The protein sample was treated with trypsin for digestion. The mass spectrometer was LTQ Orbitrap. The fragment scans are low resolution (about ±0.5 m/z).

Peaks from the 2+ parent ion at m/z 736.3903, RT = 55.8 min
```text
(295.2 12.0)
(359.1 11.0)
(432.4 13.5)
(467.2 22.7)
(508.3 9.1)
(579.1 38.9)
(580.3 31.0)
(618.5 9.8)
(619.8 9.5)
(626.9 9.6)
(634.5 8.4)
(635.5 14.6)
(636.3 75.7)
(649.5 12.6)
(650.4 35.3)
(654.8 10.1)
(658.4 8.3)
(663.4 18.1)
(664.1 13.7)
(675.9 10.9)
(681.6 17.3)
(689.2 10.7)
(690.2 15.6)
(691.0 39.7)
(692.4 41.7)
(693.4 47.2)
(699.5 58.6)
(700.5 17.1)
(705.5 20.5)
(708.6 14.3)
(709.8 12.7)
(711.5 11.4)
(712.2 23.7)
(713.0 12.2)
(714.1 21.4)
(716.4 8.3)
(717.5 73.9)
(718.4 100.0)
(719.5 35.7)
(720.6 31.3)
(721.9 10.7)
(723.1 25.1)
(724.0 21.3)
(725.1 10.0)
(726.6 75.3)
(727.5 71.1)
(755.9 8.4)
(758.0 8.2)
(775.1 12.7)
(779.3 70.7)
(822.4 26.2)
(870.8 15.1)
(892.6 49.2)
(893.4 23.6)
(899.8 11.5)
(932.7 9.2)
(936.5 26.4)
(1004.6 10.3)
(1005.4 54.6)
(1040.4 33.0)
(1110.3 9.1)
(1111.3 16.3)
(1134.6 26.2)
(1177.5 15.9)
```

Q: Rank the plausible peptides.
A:
1. LSHELLEAFHNR[+6.0201]: 0.99

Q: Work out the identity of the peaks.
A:
295.2 → y2
432.4 → y3
467.2 → b4
579.1 → y4
636.3 → y10(2+)
650.4 → y5
693.4 → b6
779.3 → y6
822.4 → b7
892.6 → y7
1005.4 → y8
1040.4 → b9
1134.6 → y9
1177.5 → b10

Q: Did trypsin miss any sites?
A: None were missed.

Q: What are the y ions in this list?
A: y2, y3, y4, y5, y6, y7, y8, y9 and y10.

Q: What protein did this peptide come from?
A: Small ribosomal subunit protein uS7m (Mrps7, Q80X85), residues 205 to 216.

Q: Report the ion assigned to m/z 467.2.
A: mz=467.2; ion=b4; description=the first 4 residues (LSHE), charge 1+